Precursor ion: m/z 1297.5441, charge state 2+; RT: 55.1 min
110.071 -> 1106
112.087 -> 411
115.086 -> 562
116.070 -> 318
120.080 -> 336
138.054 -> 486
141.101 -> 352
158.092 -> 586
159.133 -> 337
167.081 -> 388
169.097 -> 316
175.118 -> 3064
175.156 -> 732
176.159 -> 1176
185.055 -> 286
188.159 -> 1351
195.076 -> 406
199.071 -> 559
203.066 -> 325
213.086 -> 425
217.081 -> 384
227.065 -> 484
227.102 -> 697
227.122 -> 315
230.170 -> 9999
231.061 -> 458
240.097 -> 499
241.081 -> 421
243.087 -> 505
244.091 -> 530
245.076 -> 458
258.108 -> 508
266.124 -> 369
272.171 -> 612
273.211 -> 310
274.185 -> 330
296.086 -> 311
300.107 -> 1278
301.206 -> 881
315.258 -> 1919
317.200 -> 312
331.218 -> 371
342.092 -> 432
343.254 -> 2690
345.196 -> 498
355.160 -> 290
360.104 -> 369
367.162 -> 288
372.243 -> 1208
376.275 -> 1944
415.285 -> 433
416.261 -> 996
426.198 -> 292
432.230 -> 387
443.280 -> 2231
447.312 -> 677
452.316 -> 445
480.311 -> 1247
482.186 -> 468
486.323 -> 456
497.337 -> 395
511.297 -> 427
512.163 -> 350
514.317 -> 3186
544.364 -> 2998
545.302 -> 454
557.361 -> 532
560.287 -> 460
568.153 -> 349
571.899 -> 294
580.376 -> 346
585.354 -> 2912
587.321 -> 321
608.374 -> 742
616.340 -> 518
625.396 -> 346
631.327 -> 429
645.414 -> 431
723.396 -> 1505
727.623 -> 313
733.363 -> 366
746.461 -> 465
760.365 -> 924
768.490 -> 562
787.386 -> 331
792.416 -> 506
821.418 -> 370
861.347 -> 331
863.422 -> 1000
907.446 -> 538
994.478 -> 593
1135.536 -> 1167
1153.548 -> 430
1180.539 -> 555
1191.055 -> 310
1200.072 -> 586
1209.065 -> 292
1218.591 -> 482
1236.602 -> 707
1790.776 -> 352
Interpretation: [TMT6plex]-IHQDS[Phospho]ES[Phospho]GDELSSSSTEQIR
Assignment confidence: 0.80
Could also be: [TMT6plex]-IHQDS[Phospho]ESGDELS[Phospho]SSSTEQIR (0.15)
Positional isomers that this scan does not fully resolve.
Ions assigned for the first candidate: {"immonium H": 110.071, "immonium R-NH3": 112.087, "y1-NH3": 158.092, "y1": 175.118, "intact tag": 230.170, "a1": 315.258, "b1": 343.254, "y3": 416.261, "a2": 452.316, "b2": 480.311, "y4": 545.302, "a3": 580.376, "b3": 608.374, "b4": 723.396, "b5-H3PO4": 792.416, "y8": 907.446, "y9": 994.478, "y11-H2O": 1218.591, "y11": 1236.602}

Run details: The biological material was derived from Homo sapiens. Sample conditions: strain: KKU-100; material: biliary tract cancer cells; extract: IMAC phosphopeptide enrichment. The protease used was trypsin. Instrument used: Q Exactive.